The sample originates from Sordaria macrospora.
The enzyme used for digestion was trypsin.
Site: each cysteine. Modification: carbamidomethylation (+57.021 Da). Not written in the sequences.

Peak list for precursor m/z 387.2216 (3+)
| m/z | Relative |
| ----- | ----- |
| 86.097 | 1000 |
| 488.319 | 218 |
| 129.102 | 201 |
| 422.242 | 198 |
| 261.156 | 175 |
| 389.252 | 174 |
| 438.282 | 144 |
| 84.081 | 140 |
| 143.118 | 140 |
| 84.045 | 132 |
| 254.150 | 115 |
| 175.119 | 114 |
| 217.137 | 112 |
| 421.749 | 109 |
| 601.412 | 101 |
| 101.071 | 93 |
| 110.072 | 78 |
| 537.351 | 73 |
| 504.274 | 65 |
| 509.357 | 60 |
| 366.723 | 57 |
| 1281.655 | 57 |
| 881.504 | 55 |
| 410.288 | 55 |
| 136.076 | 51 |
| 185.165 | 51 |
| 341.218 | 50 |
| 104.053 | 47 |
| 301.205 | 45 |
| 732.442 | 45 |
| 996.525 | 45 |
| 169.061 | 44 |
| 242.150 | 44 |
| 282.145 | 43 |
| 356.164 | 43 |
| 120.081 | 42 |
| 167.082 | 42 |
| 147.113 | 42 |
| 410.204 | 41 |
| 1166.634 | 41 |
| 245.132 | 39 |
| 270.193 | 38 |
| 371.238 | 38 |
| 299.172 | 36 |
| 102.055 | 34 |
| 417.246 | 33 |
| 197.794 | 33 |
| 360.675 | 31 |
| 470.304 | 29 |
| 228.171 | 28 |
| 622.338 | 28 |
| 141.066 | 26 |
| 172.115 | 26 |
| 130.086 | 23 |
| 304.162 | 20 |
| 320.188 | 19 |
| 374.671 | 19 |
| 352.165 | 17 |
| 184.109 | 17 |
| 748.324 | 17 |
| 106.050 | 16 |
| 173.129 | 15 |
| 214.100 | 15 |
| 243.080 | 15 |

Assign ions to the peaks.
m/z 84.045: imm E-H2O
m/z 84.081: imm K-NH3
m/z 86.097: imm L/I
m/z 101.071: imm Q
m/z 102.055: a1
m/z 104.053: imm M
m/z 129.102: y1-H2O
m/z 130.086: y1-NH3
m/z 147.113: y1
m/z 169.061: b2-H2O
m/z 217.137: int MI-CO
m/z 228.171: int VK
m/z 242.150: int IQ
m/z 245.132: int MI
m/z 261.156: y3
m/z 282.145: b3-H2O
m/z 299.172: int GIQ
m/z 301.205: y6 2+
m/z 366.723: y7 2+
m/z 371.238: y4-H2O
m/z 389.252: y4
m/z 410.204: b4-H2O
m/z 422.242: y8-NH3 2+
m/z 488.319: y5
m/z 601.412: y6
m/z 732.442: y7
m/z 881.504: b8-H2O
m/z 996.525: b10-NH3

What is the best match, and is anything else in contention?
EGIQMIVKGGK - high, 99%

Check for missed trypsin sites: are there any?
Yes, 1; the enzyme did not cut after K8.

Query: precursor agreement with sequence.
Using the theoretical m/z of 387.2216, one obtains an error of -0.1 ppm.

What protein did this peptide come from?
Uncharacterized protein (SMACR_05066, A0A8S8ZZA4), residues 81 to 91.

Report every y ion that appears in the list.
y1, y3, y4, y5, y6 and y7.